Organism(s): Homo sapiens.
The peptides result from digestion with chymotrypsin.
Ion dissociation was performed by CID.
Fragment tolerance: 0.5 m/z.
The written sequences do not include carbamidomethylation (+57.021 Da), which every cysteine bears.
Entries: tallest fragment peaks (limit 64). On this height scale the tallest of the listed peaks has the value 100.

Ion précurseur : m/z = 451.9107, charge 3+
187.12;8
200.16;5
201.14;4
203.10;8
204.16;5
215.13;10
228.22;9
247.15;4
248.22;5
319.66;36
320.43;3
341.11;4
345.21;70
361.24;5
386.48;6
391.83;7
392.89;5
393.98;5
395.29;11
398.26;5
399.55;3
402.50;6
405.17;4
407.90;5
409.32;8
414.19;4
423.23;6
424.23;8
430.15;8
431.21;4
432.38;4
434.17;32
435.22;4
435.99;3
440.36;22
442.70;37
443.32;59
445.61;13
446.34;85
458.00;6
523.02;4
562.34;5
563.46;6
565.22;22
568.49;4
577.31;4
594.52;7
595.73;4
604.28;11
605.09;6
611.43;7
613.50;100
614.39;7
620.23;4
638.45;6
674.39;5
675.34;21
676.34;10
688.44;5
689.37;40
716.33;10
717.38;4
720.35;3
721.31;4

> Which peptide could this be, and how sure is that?
KPVDFETKRAY
Conf.: very strong, 98%

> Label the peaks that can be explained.
319.66 y5++; 440.36 b4+; 446.34 precursor-H2O+++; 565.22 y9++; 604.28 y10-H2O++; 613.50 y10++; 638.45 y5+; 716.33 b6+; 717.38 b6+ isotope

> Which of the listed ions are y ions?
y5, y9 and y10.

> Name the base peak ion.
The m/z 613.50 peak is y10++, meaning the last 10 residues (PVDFETKRAY), charge 2+.

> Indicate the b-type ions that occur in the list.
b4 and b6.